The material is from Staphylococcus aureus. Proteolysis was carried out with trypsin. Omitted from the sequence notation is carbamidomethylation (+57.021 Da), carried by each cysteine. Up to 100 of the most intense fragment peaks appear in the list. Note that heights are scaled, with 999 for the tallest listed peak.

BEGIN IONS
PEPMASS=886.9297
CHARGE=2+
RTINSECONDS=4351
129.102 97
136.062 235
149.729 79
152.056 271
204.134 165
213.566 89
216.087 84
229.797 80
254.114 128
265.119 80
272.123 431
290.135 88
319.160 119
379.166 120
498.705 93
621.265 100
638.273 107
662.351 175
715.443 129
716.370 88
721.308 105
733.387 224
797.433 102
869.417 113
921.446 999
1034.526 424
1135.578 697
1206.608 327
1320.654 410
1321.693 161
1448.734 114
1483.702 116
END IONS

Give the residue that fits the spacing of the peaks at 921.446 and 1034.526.
Peak-to-peak difference 113.080; matches leucine or isoleucine (L/I), residue mass 113.084.

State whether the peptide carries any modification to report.
No modifications to list.

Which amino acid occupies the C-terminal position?
Lysine, written K.

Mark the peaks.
{"y2": 204.134, "y3": 319.160, "y6": 662.351, "y7": 733.387, "y9": 921.446, "y10": 1034.526, "y11": 1135.578, "y12": 1206.608, "y13": 1320.654, "y14": 1483.702, "b3": 290.135, "b6": 638.273, "y1-H2O": 129.102, "y7-NH3": 716.370, "b3-H2O": 272.123, "b7-H2O": 721.308, "int TY": 265.119}

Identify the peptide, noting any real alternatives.
STTYNATIGMATNKDGK
Est. probability: 99%
Not ruled out: none

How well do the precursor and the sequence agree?
Theoretical m/z 886.9278; mass error +2.1 ppm.

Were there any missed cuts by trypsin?
Count: 1. Location: after K14.

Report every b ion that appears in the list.
b3 and b6.